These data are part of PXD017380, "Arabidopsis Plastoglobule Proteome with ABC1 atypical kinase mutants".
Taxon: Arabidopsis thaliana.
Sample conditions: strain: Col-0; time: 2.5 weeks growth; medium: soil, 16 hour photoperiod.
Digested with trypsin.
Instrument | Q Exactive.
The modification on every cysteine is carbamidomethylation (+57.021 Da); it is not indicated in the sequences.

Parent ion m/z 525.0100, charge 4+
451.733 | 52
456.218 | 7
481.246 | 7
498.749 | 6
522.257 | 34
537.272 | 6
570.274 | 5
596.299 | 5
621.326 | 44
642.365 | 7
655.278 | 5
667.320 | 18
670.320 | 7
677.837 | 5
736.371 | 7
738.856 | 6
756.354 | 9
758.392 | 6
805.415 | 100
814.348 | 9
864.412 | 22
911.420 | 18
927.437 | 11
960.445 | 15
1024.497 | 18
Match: PGSKPEEEGLLSDHPYVDK (0.90)
Modified residues: none
Elemental formula: C92H141N23O33
Calculated monoisotopic mass: 2096.0062 Da
Precursor mass error: +2.2 ppm
Matched intensity: 40%
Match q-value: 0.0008
Neutral mass: 2096.011 Da
Cleavage: one end was not made by the enzyme
Peak labels: [(621.326, "y5"), (864.412, "y15^2+"), (911.420, "b9"), (667.320, "y18^3+"), (1024.497, "b10"), (960.445, "y8"), (670.320, "b13^2+"), (738.856, "b14^2+"), (758.392, "y6"), (537.272, "y9^2+"), (677.837, "y12-18^2+"), (596.299, "b6")]